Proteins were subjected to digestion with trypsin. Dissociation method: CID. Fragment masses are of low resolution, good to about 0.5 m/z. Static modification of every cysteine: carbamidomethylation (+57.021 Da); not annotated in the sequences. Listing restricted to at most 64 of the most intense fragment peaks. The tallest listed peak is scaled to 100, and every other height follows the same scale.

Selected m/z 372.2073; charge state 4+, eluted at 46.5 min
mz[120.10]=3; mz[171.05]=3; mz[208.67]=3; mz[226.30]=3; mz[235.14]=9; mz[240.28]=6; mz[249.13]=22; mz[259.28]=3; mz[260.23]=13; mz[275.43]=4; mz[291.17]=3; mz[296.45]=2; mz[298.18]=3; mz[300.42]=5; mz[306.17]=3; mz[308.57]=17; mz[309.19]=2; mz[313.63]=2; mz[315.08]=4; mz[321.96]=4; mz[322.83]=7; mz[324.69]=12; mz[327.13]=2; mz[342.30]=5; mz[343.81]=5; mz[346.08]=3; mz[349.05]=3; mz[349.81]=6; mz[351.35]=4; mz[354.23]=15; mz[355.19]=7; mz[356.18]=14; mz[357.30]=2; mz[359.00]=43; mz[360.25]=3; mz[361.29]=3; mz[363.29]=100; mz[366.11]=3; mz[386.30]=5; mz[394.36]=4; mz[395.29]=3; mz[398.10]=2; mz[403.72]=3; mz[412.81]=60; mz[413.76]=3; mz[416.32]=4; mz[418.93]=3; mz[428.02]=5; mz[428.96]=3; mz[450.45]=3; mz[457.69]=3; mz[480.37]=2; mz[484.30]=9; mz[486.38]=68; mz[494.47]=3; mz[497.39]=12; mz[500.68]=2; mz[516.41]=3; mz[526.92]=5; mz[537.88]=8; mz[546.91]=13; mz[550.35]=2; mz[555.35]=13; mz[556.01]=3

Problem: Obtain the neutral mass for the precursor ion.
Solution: 1484.800 Da [(m/z − 1.00728) × 4].

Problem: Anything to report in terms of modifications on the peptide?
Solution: None.

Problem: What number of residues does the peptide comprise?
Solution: Residue count: 13.

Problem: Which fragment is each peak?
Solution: 260.23 (y2 +LK), 416.32 (y4 +GV), 356.18 (y7++ +HSA), 412.81 (y8++ +L), 486.38 (y9++ +F), 324.69 (y9+++), 555.35 (b10-H2O++), 359.00 (a3 or y3), 120.10 (imm. F)

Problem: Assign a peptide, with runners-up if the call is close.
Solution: EKEQFLHSAGVLK
Match confidence: 98%
Runners-up: -

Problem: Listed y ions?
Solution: y2, y4, y7, y8 and y9.

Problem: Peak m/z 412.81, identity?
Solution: That peak, m/z 412.81, is y8++: the last 8 residues (LHSAGVLK), charge 2+.

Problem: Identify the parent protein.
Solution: L-lactate dehydrogenase (ldh, P13714), residues 295 to 307.

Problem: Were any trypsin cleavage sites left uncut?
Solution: Yes, 1: after K2.